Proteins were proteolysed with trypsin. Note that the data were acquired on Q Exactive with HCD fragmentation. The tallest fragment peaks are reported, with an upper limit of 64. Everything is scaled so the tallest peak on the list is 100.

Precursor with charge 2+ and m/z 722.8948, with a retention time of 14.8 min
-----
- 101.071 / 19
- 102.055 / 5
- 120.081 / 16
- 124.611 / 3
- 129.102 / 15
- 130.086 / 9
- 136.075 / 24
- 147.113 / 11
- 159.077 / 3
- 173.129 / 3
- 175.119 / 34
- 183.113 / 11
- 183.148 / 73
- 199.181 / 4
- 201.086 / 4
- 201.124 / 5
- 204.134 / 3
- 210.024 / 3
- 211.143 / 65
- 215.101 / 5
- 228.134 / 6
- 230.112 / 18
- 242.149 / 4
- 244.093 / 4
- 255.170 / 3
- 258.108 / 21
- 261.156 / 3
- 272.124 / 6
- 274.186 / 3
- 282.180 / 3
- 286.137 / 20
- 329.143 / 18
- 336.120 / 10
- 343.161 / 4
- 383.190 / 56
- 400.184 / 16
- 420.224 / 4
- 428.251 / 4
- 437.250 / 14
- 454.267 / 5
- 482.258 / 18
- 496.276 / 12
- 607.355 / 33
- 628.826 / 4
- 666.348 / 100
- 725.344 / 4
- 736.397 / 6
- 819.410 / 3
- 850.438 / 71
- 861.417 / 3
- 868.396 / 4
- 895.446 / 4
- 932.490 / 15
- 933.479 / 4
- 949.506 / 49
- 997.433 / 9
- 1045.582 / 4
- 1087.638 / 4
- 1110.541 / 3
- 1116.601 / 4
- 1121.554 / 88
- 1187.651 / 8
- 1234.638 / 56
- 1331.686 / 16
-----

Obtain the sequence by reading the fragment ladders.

The 2+ precursor ion, m/z 722.8948, has neutral mass 1443.775 Da.

y series from the C-terminal end, starting value H2O + H+ (19.018):
y1 175.119: +156.101 = R
y2 274.186: +99.067 = V
y3 437.250: +163.064 = Y
y5 607.355: +170.105 = a gap (could be A + V, or G + L/I, in either order)
y6 736.397: +129.042 = E
y7 850.438: +114.041 = N
y8 949.506: +99.068 = V
y9 1121.554: +172.048 = D(+57.02)
y10 1234.638: +113.084 = L/I
y11 1331.686: +97.048 = P
Mass difference, last y ion to MH+: 113.10 = L/I

b ions read from the N-terminal end; the starting point is a proton (1.007):
b2 211.143: +210.136 = a gap (could be L/I + P, in either order)
b4 496.276: +285.133 = a gap (could be E + R, or V + W, in either order)
b(n) 895.446: +399.170 = unidentified residues

Joining the ladders at b 895.446 and y 607.355: 57.01 = G
Joining the ladders at b 895.446 and y 437.250: 113.09 = L/I

Peptide matched to the spectrum: IPLD[Carbamidomethyl]VNEGIYVR, computed mass 1443.772 Da. Telling L from I takes more than these masses.

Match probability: 0.90
Identified fragments: 666.348 y11++; 1121.554 y9+; 183.148 a2+; 850.438 y7+; 211.143 b2+; 383.190 int(PLD[Carbamidomethyl]); 1234.638 y10+; 949.506 y8+; 175.119 y1+; 607.355 y5+; 136.075 imm. Y; 286.137 int(LD[Carbamidomethyl]); 482.258 int(PLD[Carbamidomethyl]V); 1331.686 y11+; 400.184 int(VNEG); 437.250 y3+; 496.276 b4+; 272.124 int(D[Carbamidomethyl]V); 736.397 y6+; 102.055 imm. E; 725.344 int(PLD[Carbamidomethyl]VNE); 343.161 int(VNE); 244.093 int(NE); 895.446 b8+; 420.224 y3-NH3+; 274.186 y2+